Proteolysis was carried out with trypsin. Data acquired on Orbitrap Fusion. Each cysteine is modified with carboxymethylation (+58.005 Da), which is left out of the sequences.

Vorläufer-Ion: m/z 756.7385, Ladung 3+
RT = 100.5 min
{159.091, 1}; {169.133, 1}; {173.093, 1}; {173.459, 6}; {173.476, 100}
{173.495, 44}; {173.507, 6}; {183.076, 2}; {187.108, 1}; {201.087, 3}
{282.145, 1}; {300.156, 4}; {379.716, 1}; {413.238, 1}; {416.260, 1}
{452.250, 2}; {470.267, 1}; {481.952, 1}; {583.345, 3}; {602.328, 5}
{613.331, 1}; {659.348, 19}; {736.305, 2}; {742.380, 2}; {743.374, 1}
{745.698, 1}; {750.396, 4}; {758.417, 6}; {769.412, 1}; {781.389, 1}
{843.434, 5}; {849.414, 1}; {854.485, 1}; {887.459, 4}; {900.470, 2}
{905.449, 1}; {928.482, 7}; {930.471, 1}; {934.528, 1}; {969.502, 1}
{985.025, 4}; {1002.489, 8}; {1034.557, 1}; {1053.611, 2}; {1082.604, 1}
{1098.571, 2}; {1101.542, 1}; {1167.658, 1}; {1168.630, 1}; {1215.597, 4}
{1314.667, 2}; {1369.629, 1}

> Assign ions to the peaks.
{"Imm-W": 159.09, "a2": 173.09, "b2-H2O": 183.08, "b2": 201.09, "b3-H2O": 282.15, "b3": 300.16, "y8++": 379.72, "b4": 413.24, "y4": 416.26, "b5-H2O": 452.25, "b5": 470.27, "b6": 583.35, "y6": 602.33, "y7": 659.35, "y15++": 750.40, "y8": 758.42, "b7": 769.41, "y16++": 843.43, "y9": 887.46, "y18++": 928.48, "y19++": 985.03, "y10": 1002.49, "y20++": 1034.56, "b10": 1053.61, "y11": 1101.54, "b11": 1167.66, "y12": 1215.60, "y13": 1314.67}

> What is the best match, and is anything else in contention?
EAVLGLWGKVNVDEVGGEALGR, 99%

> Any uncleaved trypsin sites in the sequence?
1 altogether: after K9.